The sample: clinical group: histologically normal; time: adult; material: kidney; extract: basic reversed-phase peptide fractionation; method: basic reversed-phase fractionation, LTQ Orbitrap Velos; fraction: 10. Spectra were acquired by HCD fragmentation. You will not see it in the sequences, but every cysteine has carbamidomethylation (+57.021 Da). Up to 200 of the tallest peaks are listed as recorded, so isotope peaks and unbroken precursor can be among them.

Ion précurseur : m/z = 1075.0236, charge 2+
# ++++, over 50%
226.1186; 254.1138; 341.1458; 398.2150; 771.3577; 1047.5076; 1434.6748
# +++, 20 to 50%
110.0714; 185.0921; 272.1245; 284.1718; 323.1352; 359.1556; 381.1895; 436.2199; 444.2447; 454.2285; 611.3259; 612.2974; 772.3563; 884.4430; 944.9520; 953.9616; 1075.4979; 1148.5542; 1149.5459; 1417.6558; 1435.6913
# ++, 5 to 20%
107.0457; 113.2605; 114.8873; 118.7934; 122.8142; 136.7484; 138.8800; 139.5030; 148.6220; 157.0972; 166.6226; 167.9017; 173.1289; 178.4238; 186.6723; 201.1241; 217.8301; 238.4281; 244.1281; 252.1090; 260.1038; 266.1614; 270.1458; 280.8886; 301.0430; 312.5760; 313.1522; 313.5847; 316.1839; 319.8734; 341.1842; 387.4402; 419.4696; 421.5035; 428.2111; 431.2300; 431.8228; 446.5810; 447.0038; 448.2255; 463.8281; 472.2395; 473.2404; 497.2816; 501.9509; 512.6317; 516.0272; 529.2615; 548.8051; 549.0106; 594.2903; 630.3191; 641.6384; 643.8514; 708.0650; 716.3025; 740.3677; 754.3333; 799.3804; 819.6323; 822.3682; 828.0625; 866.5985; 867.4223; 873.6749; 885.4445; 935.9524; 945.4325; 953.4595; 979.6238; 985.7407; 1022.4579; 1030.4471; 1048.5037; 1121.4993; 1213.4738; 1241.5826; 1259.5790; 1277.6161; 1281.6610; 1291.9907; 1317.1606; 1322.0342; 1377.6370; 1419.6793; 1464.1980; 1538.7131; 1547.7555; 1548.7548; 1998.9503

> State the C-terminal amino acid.
The residue is lysine (K).

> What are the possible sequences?
[+43.0058]-TVPSSSLGTQTYICNVNHK - very strong, 99%

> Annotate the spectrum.
imm(H)	110.0714
b2-H2O	226.1186
b2	244.1281
int. PSS-H2O	254.1138
y2-H2O	266.1614
int. PSS	272.1245
y2	284.1718
b3	341.1842
int. PSSS	359.1556
y3-NH3	381.1895
y3	398.2150
b4	428.2111
int. PSSSL	472.2395
y4	497.2816
int. PSSSLG	529.2615
y5-NH3	594.2903
y5	611.3259
y6-NH3	754.3333
y6	771.3577
y6+i	772.3563
y7-NH3	867.4223
y7	884.4430
y7+i	885.4445
y17-NH3(2+)	944.9520
y17(2+)	953.4595
y17(2+)+i	953.9616
y8	1047.5076
y8+i	1048.5037
y9	1148.5542
y10-NH3	1259.5790
y11	1377.6370
y12-NH3	1417.6558
y12	1434.6748
b14	1538.7131
y13	1547.7555
y13+i	1548.7548

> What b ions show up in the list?
b2, b3, b4 and b14.